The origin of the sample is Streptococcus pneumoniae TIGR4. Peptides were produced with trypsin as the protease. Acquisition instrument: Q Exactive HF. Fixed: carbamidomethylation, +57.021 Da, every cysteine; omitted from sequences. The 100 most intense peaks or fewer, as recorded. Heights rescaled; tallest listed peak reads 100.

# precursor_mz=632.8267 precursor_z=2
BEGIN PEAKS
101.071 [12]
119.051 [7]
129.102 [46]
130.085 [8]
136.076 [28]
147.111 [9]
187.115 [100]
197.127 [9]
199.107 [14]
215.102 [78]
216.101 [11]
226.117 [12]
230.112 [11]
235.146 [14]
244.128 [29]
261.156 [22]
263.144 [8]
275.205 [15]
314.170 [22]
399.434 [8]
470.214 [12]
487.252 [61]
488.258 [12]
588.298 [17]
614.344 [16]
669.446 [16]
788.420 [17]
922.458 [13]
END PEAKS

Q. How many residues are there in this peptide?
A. The peptide is 11 residues long.

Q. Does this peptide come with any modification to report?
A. Nope.

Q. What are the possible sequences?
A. DVVYSITPENK
Certainty: confident, 99%

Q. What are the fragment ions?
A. {"129.102": "y1-H2O", "130.085": "y1-NH3", "136.076": "imm. Y", "147.111": "y1", "199.107": "internal TP", "215.102": "b2", "244.128": "y2-NH3", "261.156": "y2", "314.170": "b3", "487.252": "y4", "488.258": "y4 iso1", "588.298": "y5", "788.420": "y7"}